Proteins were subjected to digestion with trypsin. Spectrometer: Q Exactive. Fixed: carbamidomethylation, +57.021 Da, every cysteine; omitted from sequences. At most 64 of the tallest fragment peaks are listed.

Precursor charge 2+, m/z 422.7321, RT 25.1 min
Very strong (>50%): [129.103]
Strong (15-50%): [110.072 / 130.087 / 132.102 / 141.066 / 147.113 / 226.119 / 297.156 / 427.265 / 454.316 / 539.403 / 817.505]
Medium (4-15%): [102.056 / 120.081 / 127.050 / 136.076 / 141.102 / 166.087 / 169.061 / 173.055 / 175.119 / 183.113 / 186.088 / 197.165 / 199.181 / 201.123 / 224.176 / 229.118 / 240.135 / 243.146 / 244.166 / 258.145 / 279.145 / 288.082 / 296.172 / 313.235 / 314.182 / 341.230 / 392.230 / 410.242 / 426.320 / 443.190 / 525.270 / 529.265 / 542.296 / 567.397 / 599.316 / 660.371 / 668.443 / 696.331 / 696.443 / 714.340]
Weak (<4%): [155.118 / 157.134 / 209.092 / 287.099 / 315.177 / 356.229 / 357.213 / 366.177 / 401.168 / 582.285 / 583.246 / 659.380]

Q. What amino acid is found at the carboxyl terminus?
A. It is leucine or isoleucine (L/I).

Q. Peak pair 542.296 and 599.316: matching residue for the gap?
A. The step is 57.020; glycine (G) has residue mass 57.021 and matches it.

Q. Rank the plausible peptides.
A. ANKIDGNI [99%]

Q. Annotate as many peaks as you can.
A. y1 132.102, y6 659.380, b2 186.088, b3 314.182, b4 427.265, b5 542.296, b6 599.316, y2-NH3 229.118, y4-NH3 401.168, b2-NH3 169.061, b3-H2O 296.172, b3-NH3 297.156, b4-NH3 410.242, b5-NH3 525.270, b6-NH3 582.285, b7-NH3 696.331, int. DGN 287.099, int. NKI 356.229, int. KID 357.213
Further peaks fit a co-eluting peptide: RALLIEK [z=2] - y1 147.113, b3 341.230, b4 454.316, b5 567.397, b6 696.443